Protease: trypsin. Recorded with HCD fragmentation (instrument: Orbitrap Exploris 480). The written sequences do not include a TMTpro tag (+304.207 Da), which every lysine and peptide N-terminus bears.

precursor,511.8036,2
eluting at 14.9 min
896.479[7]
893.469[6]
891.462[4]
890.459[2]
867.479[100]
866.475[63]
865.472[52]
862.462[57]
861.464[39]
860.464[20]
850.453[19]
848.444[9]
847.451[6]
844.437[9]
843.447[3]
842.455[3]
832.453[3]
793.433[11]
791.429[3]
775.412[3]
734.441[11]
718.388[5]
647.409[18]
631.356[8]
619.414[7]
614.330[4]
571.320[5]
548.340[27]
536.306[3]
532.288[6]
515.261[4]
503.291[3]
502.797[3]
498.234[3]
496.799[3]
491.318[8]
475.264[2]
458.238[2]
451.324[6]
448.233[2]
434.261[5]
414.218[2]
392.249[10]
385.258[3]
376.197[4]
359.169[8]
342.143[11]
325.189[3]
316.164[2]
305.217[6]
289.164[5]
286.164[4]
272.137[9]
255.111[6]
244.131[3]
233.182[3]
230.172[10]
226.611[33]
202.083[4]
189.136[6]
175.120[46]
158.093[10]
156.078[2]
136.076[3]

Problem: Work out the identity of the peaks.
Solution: 175.120 (y1 +R), 289.164 (y2 +N), 376.197 (y3 +S), 475.264 (y4 +V), 532.288 (y5 +G), 631.356 (y6 +V), 392.249 (b1 +S), 491.318 (b2 +V), 548.340 (b3 +G), 647.409 (b4 +V), 734.441 (b5 +S), 158.093 (y1-NH3), 272.137 (y2-NH3), 359.169 (y3-NH3), 458.238 (y4-NH3), 515.261 (y5-NH3), 614.330 (y6-NH3), 619.414 (a4), 502.797 (parent-H2O²⁺), 503.291 (parent-NH3²⁺), 244.131 (internal-GVS), 305.217 (cleaved tag)

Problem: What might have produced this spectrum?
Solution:
  SVGVSNR (0.99)

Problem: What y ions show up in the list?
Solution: y1, y2, y3, y4, y5 and y6.

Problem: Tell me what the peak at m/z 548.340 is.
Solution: m/z 548.340 is identified as b3, representing the first 3 residues (SVG), charge 1+.